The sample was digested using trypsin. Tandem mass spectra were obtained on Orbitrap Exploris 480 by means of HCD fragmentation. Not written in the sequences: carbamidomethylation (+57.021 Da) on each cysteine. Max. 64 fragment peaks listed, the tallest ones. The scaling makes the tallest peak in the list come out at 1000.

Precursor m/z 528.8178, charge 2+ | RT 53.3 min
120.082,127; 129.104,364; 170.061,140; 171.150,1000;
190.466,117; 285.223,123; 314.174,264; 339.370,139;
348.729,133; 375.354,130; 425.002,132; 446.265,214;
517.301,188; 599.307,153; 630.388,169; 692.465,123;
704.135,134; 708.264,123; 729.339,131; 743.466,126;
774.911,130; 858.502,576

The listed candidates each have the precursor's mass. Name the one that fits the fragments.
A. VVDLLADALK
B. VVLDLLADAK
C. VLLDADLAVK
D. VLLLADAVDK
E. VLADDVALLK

The answer is A. Ion types: b and y; matched: 6 for A, 3 for B, 0 for C, 0 for D and 0 for E.

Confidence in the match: 99%
Assignments:
- y1-H2O, 129.10
- a2, 171.15
- b3, 314.17
- y4, 446.27
- y5, 517.30
- y6, 630.39
- y7, 743.47
- y8, 858.50